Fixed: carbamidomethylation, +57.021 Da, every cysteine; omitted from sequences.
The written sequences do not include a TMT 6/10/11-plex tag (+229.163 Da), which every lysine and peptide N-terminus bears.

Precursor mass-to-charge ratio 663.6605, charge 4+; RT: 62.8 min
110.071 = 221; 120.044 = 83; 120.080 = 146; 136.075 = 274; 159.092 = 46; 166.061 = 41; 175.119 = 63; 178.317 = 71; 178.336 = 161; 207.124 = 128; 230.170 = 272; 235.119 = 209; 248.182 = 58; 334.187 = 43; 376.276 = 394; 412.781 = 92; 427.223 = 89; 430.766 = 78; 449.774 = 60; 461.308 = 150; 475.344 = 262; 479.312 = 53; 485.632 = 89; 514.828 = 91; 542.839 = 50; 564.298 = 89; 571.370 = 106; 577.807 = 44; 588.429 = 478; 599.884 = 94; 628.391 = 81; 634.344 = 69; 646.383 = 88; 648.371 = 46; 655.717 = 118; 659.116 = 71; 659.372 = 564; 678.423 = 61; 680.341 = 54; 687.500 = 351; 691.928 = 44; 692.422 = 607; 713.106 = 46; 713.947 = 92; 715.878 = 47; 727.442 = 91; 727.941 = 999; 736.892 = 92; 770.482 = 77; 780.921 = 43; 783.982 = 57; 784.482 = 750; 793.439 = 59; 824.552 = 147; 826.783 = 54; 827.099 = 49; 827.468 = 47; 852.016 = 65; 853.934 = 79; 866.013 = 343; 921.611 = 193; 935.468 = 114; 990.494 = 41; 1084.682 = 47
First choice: IQKEALGGQALYPHVLVK - very high
Modified residues: only the fixed ones | Explained intensity: 68% | Bond coverage: 14 of 17 | Protein: Heterogeneous nuclear ribonucleoprotein U-like protein 1 (HNRNPUL1, Q9BUJ2) | Location: 358-375 | Protein's organism: Homo sapiens | Measured neutral mass: 2650.613 Da
Marked peaks:
110.071 = 221 [immonium H]; 120.044 = 83 [?]; 120.080 = 146 [?]; 136.075 = 274 [immonium Y]; 159.092 = 46 [?]; 166.061 = 41 [?]; 175.119 = 63 [?]; 178.317 = 71 [?]; 178.336 = 161 [?]; 207.124 = 128 [internal PH-CO]; 230.170 = 272 [intact tag]; 235.119 = 209 [internal PH]; 248.182 = 58 [?]; 334.187 = 43 [internal PHV]; 376.276 = 394 [y(1)+]; 412.781 = 92 [y(5)++]; 427.223 = 89 [?]; 430.766 = 78 [?]; 449.774 = 60 [?]; 461.308 = 150 [y(6)++]; 475.344 = 262 [y(2)+]; 479.312 = 53 [b(4)++]; 485.632 = 89 [?]; 514.828 = 91 [b(5)++]; 542.839 = 50 [y(7)++]; 564.298 = 89 [?]; 571.370 = 106 [b(6)++]; 577.807 = 44 [?]; 588.429 = 478 [y(3)+]; 599.884 = 94 [b(7)++]; 628.391 = 81 [b(8)++]; 634.344 = 69 [?]; 646.383 = 88 [?]; 648.371 = 46 [?]; 655.717 = 118 [b(14)+++]; 659.116 = 71 [?]; 659.372 = 564 [?]; 678.423 = 61 [?]; 680.341 = 54 [?]; 687.500 = 351 [y(4)+]; 691.928 = 44 [?]; 692.422 = 607 [b(9)++]; 713.106 = 46 [?]; 713.947 = 92 [?]; 715.878 = 47 [?]; 727.442 = 91 [y(11)++]; 727.941 = 999 [b(10)++]; 736.892 = 92 [?]; 770.482 = 77 [?]; 780.921 = 43 [?]; 783.982 = 57 [?]; 784.482 = 750 [b(11)++]; 793.439 = 59 [?]; 824.552 = 147 [y(5)+]; 826.783 = 54 [?]; 827.099 = 49 [?]; 827.468 = 47 [?]; 852.016 = 65 [?]; 853.934 = 79 [?]; 866.013 = 343 [b(12)++]; 921.611 = 193 [y(6)+]; 935.468 = 114 [?]; 990.494 = 41 [?]; 1084.682 = 47 [y(7)+]

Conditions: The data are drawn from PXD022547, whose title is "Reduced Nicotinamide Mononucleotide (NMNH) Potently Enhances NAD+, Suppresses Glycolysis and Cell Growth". Sample: Homo sapiens. Sample details: material: cultured cells. The protease here was trypsin. Mass spectrometer: Orbitrap Fusion Lumos. Fragmentation method: HCD.